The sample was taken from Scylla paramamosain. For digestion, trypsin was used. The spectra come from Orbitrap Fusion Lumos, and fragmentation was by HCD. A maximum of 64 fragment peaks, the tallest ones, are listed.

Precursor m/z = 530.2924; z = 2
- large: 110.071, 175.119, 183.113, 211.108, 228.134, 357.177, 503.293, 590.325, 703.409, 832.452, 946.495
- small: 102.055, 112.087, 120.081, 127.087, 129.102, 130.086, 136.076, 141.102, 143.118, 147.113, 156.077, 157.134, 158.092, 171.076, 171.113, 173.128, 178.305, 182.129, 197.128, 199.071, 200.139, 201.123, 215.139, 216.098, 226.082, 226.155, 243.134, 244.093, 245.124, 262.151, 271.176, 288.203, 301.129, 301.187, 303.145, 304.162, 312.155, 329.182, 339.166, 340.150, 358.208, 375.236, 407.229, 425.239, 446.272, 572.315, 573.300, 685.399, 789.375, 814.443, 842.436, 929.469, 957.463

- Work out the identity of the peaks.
  590.325 is y6+; 703.409 is y7+; 832.452 is y8+; 228.134 is b2+; 503.293 is y5+; 175.119 is y1+; 946.495 is y9+; 357.177 is b3+; 183.113 is int. LS-H2O; 211.108 is b2-NH3+; 340.150 is b3-NH3+; 244.093 is int. NE; 216.098 is int. SGA; 814.443 is y8-H2O+; 245.124 is y2-NH3+; 200.139 is a2+; 329.182 is a3+; 262.151 is y2+; 201.123 is int. LS; 226.082 is int. NE-H2O; 215.139 is int. EL-CO; 158.092 is y1-NH3+; 173.128 is int. LS-CO; 446.272 is y4+; 375.236 is y3+; 572.315 is y6-H2O+; 358.208 is y3-NH3+; 929.469 is y9-NH3+; 339.166 is b3-H2O+; 102.055 is Imm-E; 685.399 is y7-H2O+; 243.134 is int. EL; 112.087 is Imm-R-NH3; 573.300 is y6-NH3+

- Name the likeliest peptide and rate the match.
  LNELSGAISR
Certainty: almost certain

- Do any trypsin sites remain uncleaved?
  Zero.

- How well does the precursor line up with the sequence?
  That is an error of -1.7 ppm, since the calculated m/z is 530.2933.